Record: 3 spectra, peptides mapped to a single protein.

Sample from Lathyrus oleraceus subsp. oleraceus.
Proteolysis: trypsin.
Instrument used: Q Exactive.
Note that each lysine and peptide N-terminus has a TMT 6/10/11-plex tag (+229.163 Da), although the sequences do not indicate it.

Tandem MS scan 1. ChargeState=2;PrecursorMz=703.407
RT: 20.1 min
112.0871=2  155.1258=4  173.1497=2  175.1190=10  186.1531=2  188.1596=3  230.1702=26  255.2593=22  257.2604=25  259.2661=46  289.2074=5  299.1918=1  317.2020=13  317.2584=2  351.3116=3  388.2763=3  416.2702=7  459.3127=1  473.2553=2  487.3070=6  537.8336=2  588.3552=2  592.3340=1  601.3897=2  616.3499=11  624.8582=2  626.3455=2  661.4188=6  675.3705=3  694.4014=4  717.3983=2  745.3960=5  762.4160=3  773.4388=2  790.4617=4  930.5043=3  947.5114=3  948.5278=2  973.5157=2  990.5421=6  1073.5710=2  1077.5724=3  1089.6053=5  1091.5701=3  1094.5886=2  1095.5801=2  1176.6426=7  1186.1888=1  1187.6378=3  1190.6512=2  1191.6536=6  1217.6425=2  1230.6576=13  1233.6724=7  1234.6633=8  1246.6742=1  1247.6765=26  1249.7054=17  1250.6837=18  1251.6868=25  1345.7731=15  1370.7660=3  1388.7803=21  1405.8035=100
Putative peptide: SVAEEKER
Estimated confidence: very strong, 99%
Fragment ions:
* 112.0871 = imm(R-NH3)
* 175.1190 = y1
* 230.1702 = cleaved tag
* 289.2074 = a1
* 317.2020 = b1
* 388.2763 = a2
* 416.2702 = b2
* 459.3127 = a3
* 487.3070 = b3
* 588.3552 = a4
* 616.3499 = b4
* 661.4188 = y3
* 694.4014 = parent-H2O 2+
* 717.3983 = a5
* 745.3960 = b5
* 773.4388 = y4-NH3
* 790.4617 = y4
* 973.5157 = y6-NH3
* 990.5421 = y6
* 1089.6053 = y7
* 1405.8035 = parent

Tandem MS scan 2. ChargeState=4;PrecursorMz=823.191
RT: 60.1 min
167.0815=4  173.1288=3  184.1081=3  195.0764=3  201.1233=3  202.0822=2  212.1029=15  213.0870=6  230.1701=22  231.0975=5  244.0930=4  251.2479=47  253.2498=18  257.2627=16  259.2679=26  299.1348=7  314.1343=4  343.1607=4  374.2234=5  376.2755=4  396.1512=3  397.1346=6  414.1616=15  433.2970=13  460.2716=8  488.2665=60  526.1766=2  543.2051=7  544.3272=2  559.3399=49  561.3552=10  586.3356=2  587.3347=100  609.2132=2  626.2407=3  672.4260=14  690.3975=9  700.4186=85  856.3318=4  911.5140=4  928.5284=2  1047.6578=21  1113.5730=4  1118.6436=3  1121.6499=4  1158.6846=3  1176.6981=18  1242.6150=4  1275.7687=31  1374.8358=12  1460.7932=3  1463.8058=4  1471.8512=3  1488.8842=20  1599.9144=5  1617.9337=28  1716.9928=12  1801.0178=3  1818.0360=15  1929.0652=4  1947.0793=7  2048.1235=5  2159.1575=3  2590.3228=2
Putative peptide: GSNVIPNSDETETVENVVEKEQGK
Estimated confidence: very strong, 99%
Fragment ions:
* 173.1288 = int TV-CO
* 184.1081 = int PN-CO
* 201.1233 = int TV
* 202.0822 = int SN
* 212.1029 = int PN
* 213.0870 = int ET-H2O
* 230.1701 = cleaved tag
* 231.0975 = int ET
* 244.0930 = int EN
* 299.1348 = int PNS
* 343.1607 = int VEN
* 374.2234 = b2
* 376.2755 = y1
* 414.1616 = int PNSD
* 433.2970 = y2
* 460.2716 = a3
* 488.2665 = b3
* 543.2051 = int PNSDE
* 544.3272 = y3-NH3
* 559.3399 = a4
* 561.3552 = y3
* 587.3347 = b4
* 672.4260 = a5
* 690.3975 = y4
* 700.4186 = b5
* 911.5140 = b7
* 1047.6578 = y5
* 1113.5730 = b9
* 1158.6846 = y6-H2O
* 1176.6981 = y6
* 1242.6150 = b10
* 1275.7687 = y7
* 1374.8358 = y8
* 1471.8512 = y9-NH3
* 1488.8842 = y9
* 1599.9144 = y10-H2O
* 1617.9337 = y10
* 1716.9928 = y11
* 1801.0178 = y12-NH3
* 1818.0360 = y12
* 1929.0652 = y13-H2O
* 1947.0793 = y13
* 2048.1235 = y14
* 2159.1575 = y15-H2O
* 2590.3228 = y19

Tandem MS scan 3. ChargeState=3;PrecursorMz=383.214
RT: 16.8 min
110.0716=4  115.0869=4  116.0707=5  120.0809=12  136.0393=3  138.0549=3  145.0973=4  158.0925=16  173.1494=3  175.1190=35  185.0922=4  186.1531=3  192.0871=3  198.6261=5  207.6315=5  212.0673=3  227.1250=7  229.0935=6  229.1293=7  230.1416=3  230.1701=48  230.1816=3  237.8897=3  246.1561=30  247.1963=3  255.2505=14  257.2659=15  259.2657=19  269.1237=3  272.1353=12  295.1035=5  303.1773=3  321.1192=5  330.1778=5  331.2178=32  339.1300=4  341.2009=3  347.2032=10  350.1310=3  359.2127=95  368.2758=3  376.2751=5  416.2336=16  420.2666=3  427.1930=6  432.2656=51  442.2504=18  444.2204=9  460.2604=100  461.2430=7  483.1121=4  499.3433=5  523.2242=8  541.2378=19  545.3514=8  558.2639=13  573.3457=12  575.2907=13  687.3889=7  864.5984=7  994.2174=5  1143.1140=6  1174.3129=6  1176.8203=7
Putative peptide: ETLNNTAR
Estimated confidence: very strong, 99%
Fragment ions:
* 158.0925 = y1-NH3
* 175.1190 = y1
* 229.0935 = int NN
* 229.1293 = y2-NH3
* 230.1701 = cleaved tag
* 246.1561 = y2
* 330.1778 = y3-NH3
* 331.2178 = a1
* 347.2032 = y3
* 359.2127 = b1
* 432.2656 = a2
* 442.2504 = b2-H2O
* 444.2204 = y4-NH3
* 460.2604 = b2
* 461.2430 = y4
* 545.3514 = a3
* 558.2639 = y5-NH3
* 573.3457 = b3
* 575.2907 = y5
* 687.3889 = b4

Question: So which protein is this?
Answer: Seed biotin-containing protein SBP65 (KIW84_057599, A0A9D4X1H4, Pisum sativum).

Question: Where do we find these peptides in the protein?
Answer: SVAEEKER (180-187), ETLNNTAR (198-205), GSNVIPNSDETETVENVVEKEQGK (530-553).

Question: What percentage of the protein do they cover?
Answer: 40 out of 584 residues (7%).